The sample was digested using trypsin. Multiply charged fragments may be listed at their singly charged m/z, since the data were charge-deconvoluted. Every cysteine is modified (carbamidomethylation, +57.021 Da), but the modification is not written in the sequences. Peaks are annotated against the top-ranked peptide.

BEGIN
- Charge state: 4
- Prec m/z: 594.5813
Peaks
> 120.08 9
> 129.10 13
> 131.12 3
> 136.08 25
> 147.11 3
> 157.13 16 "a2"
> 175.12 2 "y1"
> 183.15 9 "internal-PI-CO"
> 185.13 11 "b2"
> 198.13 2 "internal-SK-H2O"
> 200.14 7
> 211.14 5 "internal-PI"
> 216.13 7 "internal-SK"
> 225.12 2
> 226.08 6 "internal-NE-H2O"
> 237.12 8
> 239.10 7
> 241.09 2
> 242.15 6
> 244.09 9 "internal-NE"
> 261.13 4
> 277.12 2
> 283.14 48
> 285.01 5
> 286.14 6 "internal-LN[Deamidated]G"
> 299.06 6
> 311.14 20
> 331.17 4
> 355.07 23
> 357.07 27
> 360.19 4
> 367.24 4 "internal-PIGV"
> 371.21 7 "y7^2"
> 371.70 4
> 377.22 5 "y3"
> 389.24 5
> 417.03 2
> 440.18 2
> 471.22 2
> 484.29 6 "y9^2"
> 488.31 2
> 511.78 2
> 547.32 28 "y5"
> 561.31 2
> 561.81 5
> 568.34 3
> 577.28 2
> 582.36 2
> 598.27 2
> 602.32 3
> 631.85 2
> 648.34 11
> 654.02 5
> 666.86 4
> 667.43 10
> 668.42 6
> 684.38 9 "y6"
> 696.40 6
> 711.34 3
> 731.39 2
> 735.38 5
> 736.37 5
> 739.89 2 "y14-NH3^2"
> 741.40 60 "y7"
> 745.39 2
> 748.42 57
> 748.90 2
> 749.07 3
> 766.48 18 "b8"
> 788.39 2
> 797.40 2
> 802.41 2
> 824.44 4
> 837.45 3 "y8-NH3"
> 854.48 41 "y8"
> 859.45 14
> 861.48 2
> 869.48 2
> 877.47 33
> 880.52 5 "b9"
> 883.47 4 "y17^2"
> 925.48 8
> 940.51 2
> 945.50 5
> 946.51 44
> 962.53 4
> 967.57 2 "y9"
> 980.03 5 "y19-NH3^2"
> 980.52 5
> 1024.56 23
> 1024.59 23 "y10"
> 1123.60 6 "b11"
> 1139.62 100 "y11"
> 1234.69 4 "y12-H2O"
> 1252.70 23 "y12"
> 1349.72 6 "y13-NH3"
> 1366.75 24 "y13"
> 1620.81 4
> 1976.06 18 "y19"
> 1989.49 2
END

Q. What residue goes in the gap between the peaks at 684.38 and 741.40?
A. Between the peaks lies a gap of 57.02, matching glycine (G), for which the residue mass is 57.02.

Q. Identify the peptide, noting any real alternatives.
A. LASKPIGVNENLN[Deamidated]GLLGHGITTR
Est. probability: 99%

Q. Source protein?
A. G2/mitotic-specific cyclin-B3 (LOC118273458, A0A2H1W667, Spodoptera frugiperda), residues 6 to 28; number of other genes with the same peptide: 1.

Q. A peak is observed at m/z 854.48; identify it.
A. It is y8 at m/z 854.48: the last 8 residues (LGHGITTR), charge 1+.